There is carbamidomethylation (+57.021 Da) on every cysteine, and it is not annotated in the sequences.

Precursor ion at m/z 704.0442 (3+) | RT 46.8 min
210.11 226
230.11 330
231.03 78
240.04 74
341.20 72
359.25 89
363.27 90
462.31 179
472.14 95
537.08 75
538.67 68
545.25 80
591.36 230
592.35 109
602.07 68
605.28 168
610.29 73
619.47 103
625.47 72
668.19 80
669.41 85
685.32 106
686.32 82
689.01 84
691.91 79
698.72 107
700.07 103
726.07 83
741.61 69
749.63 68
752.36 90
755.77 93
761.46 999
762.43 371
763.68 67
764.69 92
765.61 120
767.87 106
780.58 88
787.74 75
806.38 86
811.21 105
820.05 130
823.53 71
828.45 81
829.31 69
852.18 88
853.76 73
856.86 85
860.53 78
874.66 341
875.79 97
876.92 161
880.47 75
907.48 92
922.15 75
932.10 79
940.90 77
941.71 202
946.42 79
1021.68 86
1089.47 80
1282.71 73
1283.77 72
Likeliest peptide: TQEIEKVFNFLGLEVSTR 99%
Monoisotopic mass: 2109.1106 Da
Explained intensity: 51%
Stretches of unproven order: T1-Q2, K6-V7, F8-N9, F10-L11, G12-L13, S16-R18
Fragment ions:
230.11 b2
341.20 b3-H2O
359.25 b3
363.27 y3
462.31 y4
472.14 b4
545.25 b9^2+
591.36 y5
592.35 y5 isotope
755.77 y13^2+
761.46 y7
762.43 y7 isotope
811.21 y14-H2O^2+
820.05 y14^2+
828.45 b7
874.66 b15^2+ or y8
876.92 y15^2+
932.10 y16-H2O^2+
1021.68 y9
1089.47 b9
1282.71 y11
1283.77 y11 isotope

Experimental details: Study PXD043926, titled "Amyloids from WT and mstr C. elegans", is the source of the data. The sample analysed here came from Caenorhabditis elegans. Young adult worms homogenized in NP-40 lysis buffer, Benzonase-treated; insoluble pellet washed, amyloids recovered in water washes and salted out with 200 mM NaCl; trypsin and chymotrypsin digestion; Orbitrap Fusion Lumos LC-MS/MS. Protein digestion was performed with trypsin. Which instrument and fragmentation? Orbitrap Fusion Lumos and HCD. MS2 resolution: low (0.5 m/z tolerance).